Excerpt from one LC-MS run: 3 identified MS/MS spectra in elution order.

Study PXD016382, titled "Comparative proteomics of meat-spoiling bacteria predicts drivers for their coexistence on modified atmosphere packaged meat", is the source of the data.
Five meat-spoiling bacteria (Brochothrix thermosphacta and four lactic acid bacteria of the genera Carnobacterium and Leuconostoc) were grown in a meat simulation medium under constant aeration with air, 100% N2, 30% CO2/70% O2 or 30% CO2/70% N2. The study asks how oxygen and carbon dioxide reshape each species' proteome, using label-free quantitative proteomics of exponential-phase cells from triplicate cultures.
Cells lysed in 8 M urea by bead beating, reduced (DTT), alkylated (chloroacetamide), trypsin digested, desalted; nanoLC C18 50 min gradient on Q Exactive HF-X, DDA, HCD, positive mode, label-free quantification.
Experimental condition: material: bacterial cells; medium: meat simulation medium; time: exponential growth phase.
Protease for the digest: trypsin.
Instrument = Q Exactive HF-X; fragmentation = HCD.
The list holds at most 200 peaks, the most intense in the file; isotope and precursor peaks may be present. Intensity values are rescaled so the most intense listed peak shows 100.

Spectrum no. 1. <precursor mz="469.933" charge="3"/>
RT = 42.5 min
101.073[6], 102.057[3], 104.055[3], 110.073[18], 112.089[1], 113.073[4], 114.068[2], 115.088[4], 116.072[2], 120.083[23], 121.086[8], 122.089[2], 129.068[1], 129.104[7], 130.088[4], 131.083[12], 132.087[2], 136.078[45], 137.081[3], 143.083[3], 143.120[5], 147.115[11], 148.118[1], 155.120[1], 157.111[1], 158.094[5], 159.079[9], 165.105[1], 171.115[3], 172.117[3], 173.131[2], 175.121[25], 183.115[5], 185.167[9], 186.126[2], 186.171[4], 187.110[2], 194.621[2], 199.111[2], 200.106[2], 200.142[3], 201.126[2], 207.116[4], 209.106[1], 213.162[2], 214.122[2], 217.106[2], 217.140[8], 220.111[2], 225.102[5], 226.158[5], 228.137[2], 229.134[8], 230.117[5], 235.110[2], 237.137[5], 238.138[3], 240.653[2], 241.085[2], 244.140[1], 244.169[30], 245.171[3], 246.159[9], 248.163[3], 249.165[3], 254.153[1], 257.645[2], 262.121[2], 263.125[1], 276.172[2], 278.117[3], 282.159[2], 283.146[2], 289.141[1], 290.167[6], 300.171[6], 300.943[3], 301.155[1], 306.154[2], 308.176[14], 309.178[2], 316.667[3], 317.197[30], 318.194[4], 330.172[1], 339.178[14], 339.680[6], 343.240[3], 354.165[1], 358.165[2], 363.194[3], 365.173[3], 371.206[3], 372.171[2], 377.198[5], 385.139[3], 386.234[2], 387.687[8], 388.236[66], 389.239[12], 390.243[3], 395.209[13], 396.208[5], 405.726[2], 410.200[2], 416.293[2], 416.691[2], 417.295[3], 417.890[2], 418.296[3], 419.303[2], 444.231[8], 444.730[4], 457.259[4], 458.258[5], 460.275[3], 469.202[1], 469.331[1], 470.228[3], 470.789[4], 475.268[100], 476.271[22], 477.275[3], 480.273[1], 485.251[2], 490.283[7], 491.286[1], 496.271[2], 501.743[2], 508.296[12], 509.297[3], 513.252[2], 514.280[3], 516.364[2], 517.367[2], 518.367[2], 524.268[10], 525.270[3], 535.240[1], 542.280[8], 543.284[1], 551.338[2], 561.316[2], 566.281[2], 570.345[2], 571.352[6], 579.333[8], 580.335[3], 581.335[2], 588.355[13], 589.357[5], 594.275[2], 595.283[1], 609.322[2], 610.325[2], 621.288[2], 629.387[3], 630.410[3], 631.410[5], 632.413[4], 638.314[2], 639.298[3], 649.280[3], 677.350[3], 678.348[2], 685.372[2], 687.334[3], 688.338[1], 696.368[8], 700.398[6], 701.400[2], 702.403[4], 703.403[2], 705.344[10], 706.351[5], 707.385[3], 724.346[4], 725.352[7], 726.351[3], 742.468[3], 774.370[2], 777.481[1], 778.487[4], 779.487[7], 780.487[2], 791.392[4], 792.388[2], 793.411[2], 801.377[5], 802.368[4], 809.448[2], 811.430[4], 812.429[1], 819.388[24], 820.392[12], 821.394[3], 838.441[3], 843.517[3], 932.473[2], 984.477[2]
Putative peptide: VHASLAQELDVPK selected as M+1
Assignment confidence: 0.99
Next best: n/a
Molecular formula: C62H103N17O20
Calculated monoisotopic mass: 1405.7565 Da
Cleavages seen: 11 of 12
What each peak is: 475.27 -> b9(2+), 244.17 -> y2, 110.07 -> H immonium, 308.18 -> b3, 395.21 -> b4, 508.30 -> b5, 147.12 -> y1, 524.27 -> b10-17(2+), 579.33 -> b6, 129.10 -> y1-18, 490.28 -> b5-18, 571.35 -> y5, 101.07 -> Q immonium, 700.40 -> y6, 290.17 -> b6(2+), 237.14 -> b2, 226.16 -> y2-18, 396.21 -> b4 iso1, 377.20 -> b4-18, 130.09 -> y1-17, 811.43 -> y7-17, 245.17 -> y2 iso1, 343.24 -> y3, 102.06 -> E immonium, 580.34 -> b6 iso1, 509.30 -> b5 iso1, 707.39 -> b7, 309.18 -> b3 iso1, 701.40 -> y6 iso1, 581.34 -> b6 iso2, 358.17 -> internal-ELD, 405.73 -> y7-18(2+), 551.34 -> a6, 561.32 -> b6-18, 812.43 -> y7-17 iso1, 491.29 -> b5-18 iso1, 148.12 -> y1 iso1

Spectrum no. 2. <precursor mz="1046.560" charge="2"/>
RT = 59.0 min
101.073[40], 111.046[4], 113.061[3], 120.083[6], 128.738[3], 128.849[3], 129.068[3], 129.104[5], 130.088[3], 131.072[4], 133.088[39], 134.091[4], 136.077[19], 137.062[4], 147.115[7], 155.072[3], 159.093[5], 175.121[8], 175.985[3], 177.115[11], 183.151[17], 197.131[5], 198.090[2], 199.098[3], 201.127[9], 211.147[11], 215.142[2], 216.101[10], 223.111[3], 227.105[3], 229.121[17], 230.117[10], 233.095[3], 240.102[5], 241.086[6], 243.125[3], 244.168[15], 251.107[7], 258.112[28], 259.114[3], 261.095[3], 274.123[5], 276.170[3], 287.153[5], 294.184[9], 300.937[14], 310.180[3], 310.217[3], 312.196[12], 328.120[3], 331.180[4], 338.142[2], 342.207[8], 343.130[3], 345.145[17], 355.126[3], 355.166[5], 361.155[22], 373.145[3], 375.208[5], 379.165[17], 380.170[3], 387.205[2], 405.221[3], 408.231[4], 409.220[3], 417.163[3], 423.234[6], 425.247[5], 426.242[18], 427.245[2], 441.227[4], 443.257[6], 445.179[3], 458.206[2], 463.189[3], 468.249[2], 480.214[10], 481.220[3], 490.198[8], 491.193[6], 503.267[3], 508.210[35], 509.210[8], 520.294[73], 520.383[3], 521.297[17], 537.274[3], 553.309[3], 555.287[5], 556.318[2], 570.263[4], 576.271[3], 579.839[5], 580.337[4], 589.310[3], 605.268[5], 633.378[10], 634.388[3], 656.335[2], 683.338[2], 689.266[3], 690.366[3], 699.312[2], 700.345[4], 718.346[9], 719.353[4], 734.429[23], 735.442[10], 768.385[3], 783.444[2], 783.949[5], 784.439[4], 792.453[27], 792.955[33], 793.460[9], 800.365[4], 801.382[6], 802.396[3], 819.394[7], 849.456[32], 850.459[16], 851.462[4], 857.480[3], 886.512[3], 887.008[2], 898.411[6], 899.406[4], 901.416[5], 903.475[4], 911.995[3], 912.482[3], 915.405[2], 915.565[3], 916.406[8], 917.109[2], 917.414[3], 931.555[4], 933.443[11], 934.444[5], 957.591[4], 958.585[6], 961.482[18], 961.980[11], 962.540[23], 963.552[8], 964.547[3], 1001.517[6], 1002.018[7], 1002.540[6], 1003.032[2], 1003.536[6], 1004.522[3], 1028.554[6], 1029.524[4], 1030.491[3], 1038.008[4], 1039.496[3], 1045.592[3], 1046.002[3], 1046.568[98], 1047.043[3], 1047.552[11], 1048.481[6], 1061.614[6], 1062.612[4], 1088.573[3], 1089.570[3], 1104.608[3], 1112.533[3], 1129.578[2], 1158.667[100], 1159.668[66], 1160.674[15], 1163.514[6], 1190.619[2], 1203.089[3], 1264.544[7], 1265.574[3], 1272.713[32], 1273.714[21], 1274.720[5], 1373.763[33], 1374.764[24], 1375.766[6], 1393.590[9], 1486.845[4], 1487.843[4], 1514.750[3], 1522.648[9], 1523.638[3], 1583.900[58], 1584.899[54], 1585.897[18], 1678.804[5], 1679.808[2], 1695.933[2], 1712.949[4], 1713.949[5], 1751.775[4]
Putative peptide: YSQEPITNPVIDTLPFTR selected as M+1
Assignment confidence: 0.99
Next best: n/a
Molecular formula: C95H147N23O30
Calculated monoisotopic mass: 2090.0684 Da
Cleavages seen: 15 of 17
Taxon: Leuconostoc gasicomitatum
What each peak is: 1158.67 -> y10, 520.29 -> y4, 1159.67 -> y10 iso1, 1583.90 -> y14, 1584.90 -> y14 iso1, 101.07 -> Q immonium, 508.21 -> b4, 1373.76 -> y12, 792.96 -> y14(2+) iso1, 1272.71 -> y11, 849.46 -> y7, 258.11 -> internal-QE, 792.45 -> y14(2+), 1374.76 -> y12 iso1, 734.43 -> y6, 962.54 -> y8, 361.16 -> b3-18, 1273.71 -> y11 iso1, 136.08 -> Y immonium, 426.24 -> internal-PITN, 1585.90 -> y14 iso2, 229.12 -> internal-ID, 379.17 -> b3, 521.30 -> y4 iso1, 345.15 -> internal-SQE, 183.15 -> internal-PI-28, 850.46 -> y7 iso1, 1160.67 -> y10 iso2, 312.20 -> internal-PIT, 933.44 -> b8, 211.15 -> internal-PI, 480.21 -> a4, 230.12 -> internal-QE-28, 633.38 -> y5, 216.10 -> internal-SQ, 718.35 -> b6, 294.18 -> internal-PIT-18, 201.13 -> internal-ID-28, 793.46 -> y14(2+) iso2, 963.55 -> y8 iso1, 509.21 -> b4 iso1, 490.20 -> b4-18, 175.12 -> y1, 819.39 -> b7, 251.11 -> b2, 120.08 -> F immonium, 801.38 -> b7-18, 1375.77 -> y12 iso2, 1061.61 -> y9, 443.26 -> internal-IDTL, 197.13 -> internal-PV, 605.27 -> b5, 934.44 -> b8 iso1, 240.10 -> internal-QE-18, 1274.72 -> y11 iso2, 579.84 -> y10(2+), 783.95 -> y14-18(2+) iso1, 425.25 -> internal-PVID, 355.17 -> internal-QEP, 1713.95 -> y15 iso1, 1486.85 -> y13, 719.35 -> b6 iso1, 1062.61 -> y9 iso1, 580.34 -> y10(2+) iso1, 851.46 -> y7 iso2, 1712.95 -> y15, 700.35 -> b6-18, 1487.84 -> y13 iso1, 259.11 -> internal-QE iso1, 276.17 -> y2, 380.17 -> b3 iso1, 227.11 -> internal-EP, 503.27 -> y4-17, 223.11 -> a2, 481.22 -> a4 iso1, 310.22 -> internal-PVI, 1112.53 -> b10-17, 233.10 -> b2-18, 964.55 -> y8 iso2, 912.00 -> y16-18(2+), 1030.49 -> b9, 198.09 -> internal-SQ-18, 783.44 -> y14-18(2+), 468.25 -> internal-QEPI, 215.14 -> internal-IT, 1695.93 -> y15-17, 427.25 -> internal-PITN iso1

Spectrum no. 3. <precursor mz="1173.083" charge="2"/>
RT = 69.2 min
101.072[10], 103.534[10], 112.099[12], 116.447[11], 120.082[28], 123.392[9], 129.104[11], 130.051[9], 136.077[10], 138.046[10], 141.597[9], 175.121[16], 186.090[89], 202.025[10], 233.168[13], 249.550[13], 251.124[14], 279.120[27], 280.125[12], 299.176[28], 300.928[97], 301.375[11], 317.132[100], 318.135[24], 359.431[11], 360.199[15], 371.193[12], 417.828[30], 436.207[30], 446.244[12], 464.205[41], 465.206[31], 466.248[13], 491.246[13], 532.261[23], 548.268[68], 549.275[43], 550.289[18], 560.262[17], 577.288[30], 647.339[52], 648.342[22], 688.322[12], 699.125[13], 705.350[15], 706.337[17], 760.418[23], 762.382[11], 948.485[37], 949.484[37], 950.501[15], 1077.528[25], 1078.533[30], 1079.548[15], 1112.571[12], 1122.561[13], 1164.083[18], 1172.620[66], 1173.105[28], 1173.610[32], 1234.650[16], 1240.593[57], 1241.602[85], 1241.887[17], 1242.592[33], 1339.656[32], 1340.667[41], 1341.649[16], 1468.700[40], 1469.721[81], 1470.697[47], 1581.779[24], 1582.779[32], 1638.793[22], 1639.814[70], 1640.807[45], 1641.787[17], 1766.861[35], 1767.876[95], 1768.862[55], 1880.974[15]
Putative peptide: GQMFIGAGIEVYEGMIVGMNAR selected as M+2
Assignment confidence: 0.99
Next best: n/a
Molecular formula: C102H163N27O30S3
Calculated monoisotopic mass: 2342.1221 Da
Cleavages seen: 17 of 21
What each peak is: 317.13 -> b3, 1767.88 -> y17 iso1, 186.09 -> b2, 1241.60 -> y11 iso1, 548.27 -> y5, 1240.59 -> y11, 647.34 -> y6, 549.28 -> y5 iso1, 1340.67 -> y12 iso1, 464.21 -> b4, 1468.70 -> y13, 949.48 -> y9 iso1, 948.49 -> y9, 1766.86 -> y17, 1339.66 -> y12, 1582.78 -> y14 iso1, 1078.53 -> y10 iso1, 577.29 -> b5, 436.21 -> a4, 299.18 -> internal-IGAG, 120.08 -> F immonium, 279.12 -> internal-MF, 1077.53 -> y10, 318.14 -> b3 iso1, 1581.78 -> y14, 760.42 -> y7, 1638.79 -> y15, 648.34 -> y6 iso1, 560.26 -> b5-17, 175.12 -> y1, 360.20 -> y3, 705.35 -> b7, 251.12 -> internal-MF-28, 491.25 -> y4, 688.32 -> b7-17, 371.19 -> internal-AGIE, 280.13 -> internal-MF iso1, 762.38 -> b8, 101.07 -> Q immonium, 136.08 -> Y immonium